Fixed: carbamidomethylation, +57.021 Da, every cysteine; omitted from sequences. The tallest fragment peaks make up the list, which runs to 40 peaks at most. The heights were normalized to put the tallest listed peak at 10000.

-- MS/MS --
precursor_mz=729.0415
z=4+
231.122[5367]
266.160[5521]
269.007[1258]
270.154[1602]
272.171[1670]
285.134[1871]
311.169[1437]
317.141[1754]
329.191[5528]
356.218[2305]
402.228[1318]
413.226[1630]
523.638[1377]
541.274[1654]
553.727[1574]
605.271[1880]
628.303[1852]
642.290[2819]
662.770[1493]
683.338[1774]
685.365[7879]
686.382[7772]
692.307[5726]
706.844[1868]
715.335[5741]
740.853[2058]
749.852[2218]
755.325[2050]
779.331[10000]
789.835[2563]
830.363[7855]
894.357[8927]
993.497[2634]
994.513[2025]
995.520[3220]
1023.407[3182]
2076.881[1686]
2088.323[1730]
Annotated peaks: none made
Proposed peptide: unassigned

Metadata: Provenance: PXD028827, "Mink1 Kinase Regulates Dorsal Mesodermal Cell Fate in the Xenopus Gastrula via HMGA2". The analysed material came from Xenopus tropicalis. Conditions of this sample: material: whole embryo lysate, soluble fraction; genotype: mink1 crispant; treatment: Cas9 with mink1 sgRNA injection; time: stage 12. Spectra from LTQ Orbitrap Elite.